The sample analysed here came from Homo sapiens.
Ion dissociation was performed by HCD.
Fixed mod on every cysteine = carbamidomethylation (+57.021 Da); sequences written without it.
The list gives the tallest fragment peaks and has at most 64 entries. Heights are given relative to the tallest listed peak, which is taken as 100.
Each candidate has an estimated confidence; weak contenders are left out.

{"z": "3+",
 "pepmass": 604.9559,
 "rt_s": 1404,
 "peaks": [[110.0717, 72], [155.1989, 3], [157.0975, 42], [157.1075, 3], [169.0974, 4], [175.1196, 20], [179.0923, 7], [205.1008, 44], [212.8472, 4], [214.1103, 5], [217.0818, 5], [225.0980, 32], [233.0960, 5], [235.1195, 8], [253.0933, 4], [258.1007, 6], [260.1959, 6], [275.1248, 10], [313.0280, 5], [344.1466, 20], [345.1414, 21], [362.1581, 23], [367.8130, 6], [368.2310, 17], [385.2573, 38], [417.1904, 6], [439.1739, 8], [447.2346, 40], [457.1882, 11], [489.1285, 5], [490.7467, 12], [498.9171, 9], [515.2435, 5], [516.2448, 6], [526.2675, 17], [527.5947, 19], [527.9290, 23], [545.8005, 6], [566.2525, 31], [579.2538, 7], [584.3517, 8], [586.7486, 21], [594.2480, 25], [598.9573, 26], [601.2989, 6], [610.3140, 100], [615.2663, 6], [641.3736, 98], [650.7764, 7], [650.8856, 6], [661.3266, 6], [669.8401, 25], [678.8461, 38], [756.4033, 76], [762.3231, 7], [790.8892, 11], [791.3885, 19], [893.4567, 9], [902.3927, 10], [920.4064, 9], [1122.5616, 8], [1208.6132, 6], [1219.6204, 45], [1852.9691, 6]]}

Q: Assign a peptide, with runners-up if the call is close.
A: TMSHHPAASHDGAQPLR (confidence 99%)

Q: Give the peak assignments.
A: imm(H) 110.0717; y1-H2O 157.1075; internal PA 169.0974; y1 175.1196; a2 205.1008; internal SH 225.0980; b2 233.0960; internal HP 235.1195; internal HD 253.0933; internal HH 275.1248; internal SHH-H2O 344.1466; internal SHH 362.1581; y3-NH3 368.2310; y3 385.2573; b8^2 417.1904; b4-H2O 439.1739; y8^2 447.2346; b4 457.1882; y9^2 490.7467; y10^2 526.2675; y15^3 527.5947; y15^3 M+1 527.9290; a5 566.2525; internal PAASHD 579.2538; y5 584.3517; b11^2 586.7486; b5 594.2480; prec-H2O^3 598.9573; y12^2 610.3140; b12^2 615.2663; y6 641.3736; b13^2 650.7764; y13-H2O^2 669.8401; y13^2 678.8461; y7 756.4033; y15^2 790.8892; y15^2 M+1 791.3885; y8 893.4567; b9-H2O 902.3927; b9 920.4064; y11 1122.5616; y12 1219.6204